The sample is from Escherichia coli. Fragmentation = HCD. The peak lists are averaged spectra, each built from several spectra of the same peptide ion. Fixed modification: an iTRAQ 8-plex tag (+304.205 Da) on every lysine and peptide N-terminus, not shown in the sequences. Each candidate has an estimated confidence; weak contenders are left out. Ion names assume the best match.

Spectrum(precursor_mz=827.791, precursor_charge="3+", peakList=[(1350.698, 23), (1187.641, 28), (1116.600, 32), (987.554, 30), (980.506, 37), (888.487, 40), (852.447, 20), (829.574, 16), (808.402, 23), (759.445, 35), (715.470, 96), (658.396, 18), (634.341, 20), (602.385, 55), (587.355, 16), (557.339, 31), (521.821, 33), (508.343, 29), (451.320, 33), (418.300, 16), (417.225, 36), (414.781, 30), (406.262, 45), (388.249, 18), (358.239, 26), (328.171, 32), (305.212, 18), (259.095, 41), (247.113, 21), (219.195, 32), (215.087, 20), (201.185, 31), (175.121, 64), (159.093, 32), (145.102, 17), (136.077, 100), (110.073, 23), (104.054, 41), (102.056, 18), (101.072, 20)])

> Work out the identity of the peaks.
imm E	102.056
imm M	104.054
imm Y	136.077
y1	175.121
tag ion	305.212
b1	406.262
internal-LMTA	417.225
y5	587.355
b3	602.385
y6	658.396
b4	715.470
y7	759.445
y8	888.487
y9	987.554
y10	1116.600
y11	1187.641
y12	1350.698

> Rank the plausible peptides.
1. TPVILMTAYAEVETAVEALR | 0.99

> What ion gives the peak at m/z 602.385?
That peak, m/z 602.385, is b3: the first 3 residues (TPV), charge 1+.

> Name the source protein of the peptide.
Regulatory protein AtoC (atoC, Q06065), residues 77 to 96.

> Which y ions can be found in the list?
y1, y5, y6, y7, y8, y9, y10, y11 and y12.